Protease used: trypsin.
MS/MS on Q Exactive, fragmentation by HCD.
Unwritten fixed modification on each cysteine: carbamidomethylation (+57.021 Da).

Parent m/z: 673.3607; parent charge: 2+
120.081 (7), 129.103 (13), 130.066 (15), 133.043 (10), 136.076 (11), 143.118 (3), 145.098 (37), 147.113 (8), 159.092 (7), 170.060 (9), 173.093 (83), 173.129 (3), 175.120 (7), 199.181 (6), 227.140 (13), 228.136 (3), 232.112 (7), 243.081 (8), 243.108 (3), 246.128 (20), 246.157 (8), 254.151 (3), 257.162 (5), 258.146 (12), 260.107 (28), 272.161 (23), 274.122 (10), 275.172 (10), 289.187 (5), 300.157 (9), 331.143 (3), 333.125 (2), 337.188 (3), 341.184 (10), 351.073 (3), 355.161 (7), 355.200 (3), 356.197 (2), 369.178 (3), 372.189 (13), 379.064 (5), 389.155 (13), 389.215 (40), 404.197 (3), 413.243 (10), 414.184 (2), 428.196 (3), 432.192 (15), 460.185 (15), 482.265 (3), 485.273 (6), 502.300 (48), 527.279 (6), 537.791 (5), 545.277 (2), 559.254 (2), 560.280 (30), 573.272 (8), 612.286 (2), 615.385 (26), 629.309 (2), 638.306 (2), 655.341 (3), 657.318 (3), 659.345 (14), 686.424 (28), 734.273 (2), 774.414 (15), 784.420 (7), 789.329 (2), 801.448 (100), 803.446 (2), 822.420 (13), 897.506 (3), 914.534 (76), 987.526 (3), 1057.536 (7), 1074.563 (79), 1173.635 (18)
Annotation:
y7 801.448
b2 173.093
y9 1074.563
y8 914.534
y4 502.300
y3 389.215
a2 145.098
y6 686.424
internal VC 260.107
y5 615.385
b3 272.161
internal CI-CO 246.128
y10 1173.635
b4 432.192
internal CIDA 460.185
y3-NH3 372.189
y1-H2O 129.103
y2-NH3 258.146
internal CI 274.122
immonium C(cam) 133.043
y2 275.172
internal IDAI 413.243
internal IDA 300.157
y1 147.113
y7-NH3 784.420
internal VC-CO 232.112
y9-NH3 1057.536
y4-NH3 485.273
y2-H2O 257.162
y9++ 537.791
b3-H2O 254.151
a4 404.197
y8-NH3 897.506
internal AVC 331.143
internal NQ 243.108
internal LN 228.136
internal LNQ 356.197
b5 545.277
b4-H2O 414.184
Assignment: TAVCIDAILNQK
Match confidence: 99%
Formula: C57H100N16O19S | Calculated mass: 1344.7071 Da | Mass error: -0.2 ppm | Matched intensity: 75% | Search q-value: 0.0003